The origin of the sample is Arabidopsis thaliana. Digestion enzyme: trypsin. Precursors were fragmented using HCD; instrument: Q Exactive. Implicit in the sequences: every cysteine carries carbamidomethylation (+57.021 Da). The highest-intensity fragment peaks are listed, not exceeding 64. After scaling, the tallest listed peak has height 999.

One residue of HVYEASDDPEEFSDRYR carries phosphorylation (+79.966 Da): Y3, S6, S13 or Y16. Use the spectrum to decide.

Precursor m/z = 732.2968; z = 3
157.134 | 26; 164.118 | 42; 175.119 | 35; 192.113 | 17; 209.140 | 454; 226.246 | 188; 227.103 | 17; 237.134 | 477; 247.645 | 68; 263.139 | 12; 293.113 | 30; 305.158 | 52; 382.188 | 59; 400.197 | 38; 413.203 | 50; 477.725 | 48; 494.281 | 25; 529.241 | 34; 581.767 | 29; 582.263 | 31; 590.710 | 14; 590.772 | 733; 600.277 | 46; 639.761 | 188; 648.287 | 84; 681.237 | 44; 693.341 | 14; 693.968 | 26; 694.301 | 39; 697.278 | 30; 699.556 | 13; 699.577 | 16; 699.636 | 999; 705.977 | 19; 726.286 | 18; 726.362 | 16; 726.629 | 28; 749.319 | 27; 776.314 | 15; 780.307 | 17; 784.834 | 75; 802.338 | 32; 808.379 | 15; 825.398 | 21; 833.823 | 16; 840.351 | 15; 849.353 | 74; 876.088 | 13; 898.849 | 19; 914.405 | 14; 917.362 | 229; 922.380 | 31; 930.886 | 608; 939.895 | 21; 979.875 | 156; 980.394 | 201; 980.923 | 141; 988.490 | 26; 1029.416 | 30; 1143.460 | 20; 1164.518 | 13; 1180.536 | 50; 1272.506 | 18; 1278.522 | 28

A modification at S13 accounts for y3++ at 247.645, y4++ at 305.158 and y3 at 494.281, whereas one at Y16 does not. Localization to S13 is in line with y9++ at 639.761, b7 at 802.338 and b8 at 917.362; localization to S6 is not. The observation of b5 at 600.277, y9++ at 639.761 and b8 at 917.362 is consistent with S13 and inconsistent with Y3. The site turns out to be S13: HVYEASDDPEEFS(ph)DRYR.

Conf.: secure, 99%
Identified fragments: 175.119 (y1); 209.140 (a2); 227.103 (internal PE); 237.134 (b2); 247.645 (y3++); 263.139 (internal VY); 293.113 (internal YE); 305.158 (y4++); 382.188 (b3-H2O); 400.197 (b3); 413.203 (y6-H3PO4++); 477.725 (y7-H3PO4++); 494.281 (y3); 529.241 (b4); 582.263 (b5-H2O); 590.772 (y9-H3PO4++); 600.277 (b5); 639.761 (y9++); 648.287 (y10-H3PO4++); 697.278 (y10++); 699.636 (parent-H3PO4+++); 726.286 (parent-H2O+++); 726.629 (parent-NH3+++); 749.319 (y12-H3PO4++); 776.314 (y5); 784.834 (y13-H3PO4++); 802.338 (b7); 825.398 (y6-H3PO4); 833.823 (y13++); 849.353 (y14-H3PO4++); 917.362 (b8); 930.886 (y15-H3PO4++); 979.875 (y15++); 1029.416 (y16++); 1143.460 (b10); 1180.536 (y9-H3PO4); 1272.506 (b11); 1278.522 (y9)